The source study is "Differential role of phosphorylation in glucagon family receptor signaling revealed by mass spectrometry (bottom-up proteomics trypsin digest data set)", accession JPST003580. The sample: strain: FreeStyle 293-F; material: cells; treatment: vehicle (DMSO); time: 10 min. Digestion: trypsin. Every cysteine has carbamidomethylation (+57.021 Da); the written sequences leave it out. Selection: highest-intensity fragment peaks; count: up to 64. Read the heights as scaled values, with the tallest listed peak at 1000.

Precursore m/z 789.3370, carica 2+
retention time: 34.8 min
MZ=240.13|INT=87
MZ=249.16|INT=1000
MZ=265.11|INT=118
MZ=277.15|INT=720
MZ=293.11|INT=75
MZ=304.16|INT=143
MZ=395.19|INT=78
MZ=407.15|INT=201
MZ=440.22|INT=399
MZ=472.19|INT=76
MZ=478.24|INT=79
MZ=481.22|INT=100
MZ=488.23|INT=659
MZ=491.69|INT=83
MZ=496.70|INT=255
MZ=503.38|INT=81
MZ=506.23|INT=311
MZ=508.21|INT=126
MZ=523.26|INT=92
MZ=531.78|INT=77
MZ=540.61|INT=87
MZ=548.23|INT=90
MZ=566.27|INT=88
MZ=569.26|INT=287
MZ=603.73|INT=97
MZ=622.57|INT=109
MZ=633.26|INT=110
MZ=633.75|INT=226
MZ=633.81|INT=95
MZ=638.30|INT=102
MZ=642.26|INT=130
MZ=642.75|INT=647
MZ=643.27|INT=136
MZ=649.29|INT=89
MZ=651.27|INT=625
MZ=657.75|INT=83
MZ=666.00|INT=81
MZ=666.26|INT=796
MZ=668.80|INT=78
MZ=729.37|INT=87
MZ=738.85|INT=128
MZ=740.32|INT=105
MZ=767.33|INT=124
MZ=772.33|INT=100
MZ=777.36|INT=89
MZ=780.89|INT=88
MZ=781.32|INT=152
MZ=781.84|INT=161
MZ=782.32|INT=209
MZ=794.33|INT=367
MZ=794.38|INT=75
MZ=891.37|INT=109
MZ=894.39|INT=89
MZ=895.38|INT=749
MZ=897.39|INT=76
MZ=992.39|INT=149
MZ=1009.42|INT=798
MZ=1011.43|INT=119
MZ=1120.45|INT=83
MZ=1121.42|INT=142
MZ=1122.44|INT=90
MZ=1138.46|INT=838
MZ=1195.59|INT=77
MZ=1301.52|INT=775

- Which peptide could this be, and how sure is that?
  YLYENTQCW(ox)ER
Posterior probability: 0.90

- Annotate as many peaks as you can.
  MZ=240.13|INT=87 unassigned
MZ=249.16|INT=1000 a2
MZ=265.11|INT=118 unassigned
MZ=277.15|INT=720 b2
MZ=293.11|INT=75 int. YE
MZ=304.16|INT=143 y2
MZ=395.19|INT=78 unassigned
MZ=407.15|INT=201 int. YEN
MZ=440.22|INT=399 b3
MZ=472.19|INT=76 unassigned
MZ=478.24|INT=79 unassigned
MZ=481.22|INT=100 unassigned
MZ=488.23|INT=659 y3-H2O
MZ=491.69|INT=83 unassigned
MZ=496.70|INT=255 y7-NH3(2+)
MZ=503.38|INT=81 unassigned
MZ=506.23|INT=311 y3
MZ=508.21|INT=126 int. YENT
MZ=523.26|INT=92 unassigned
MZ=531.78|INT=77 unassigned
MZ=540.61|INT=87 unassigned
MZ=548.23|INT=90 unassigned
MZ=566.27|INT=88 unassigned
MZ=569.26|INT=287 b4
MZ=603.73|INT=97 unassigned
MZ=622.57|INT=109 unassigned
MZ=633.26|INT=110 unassigned
MZ=633.75|INT=226 unassigned
MZ=633.81|INT=95 unassigned
MZ=638.30|INT=102 unassigned
MZ=642.26|INT=130 y9-H2O(2+)
MZ=642.75|INT=647 y9-NH3(2+)
MZ=643.27|INT=136 unassigned
MZ=649.29|INT=89 unassigned
MZ=651.27|INT=625 y9(2+)
MZ=657.75|INT=83 unassigned
MZ=666.00|INT=81 unassigned
MZ=666.26|INT=796 y4
MZ=668.80|INT=78 unassigned
MZ=729.37|INT=87 unassigned
MZ=738.85|INT=128 unassigned
MZ=740.32|INT=105 unassigned
MZ=767.33|INT=124 b6-NH3
MZ=772.33|INT=100 unassigned
MZ=777.36|INT=89 unassigned
MZ=780.89|INT=88 unassigned
MZ=781.32|INT=152 unassigned
MZ=781.84|INT=161 unassigned
MZ=782.32|INT=209 unassigned
MZ=794.33|INT=367 y5
MZ=794.38|INT=75 unassigned
MZ=891.37|INT=109 unassigned
MZ=894.39|INT=89 b7-H2O
MZ=895.38|INT=749 y6
MZ=897.39|INT=76 unassigned
MZ=992.39|INT=149 y7-NH3
MZ=1009.42|INT=798 y7
MZ=1011.43|INT=119 unassigned
MZ=1120.45|INT=83 y8-H2O
MZ=1121.42|INT=142 y8-NH3
MZ=1122.44|INT=90 unassigned
MZ=1138.46|INT=838 y8
MZ=1195.59|INT=77 unassigned
MZ=1301.52|INT=775 y9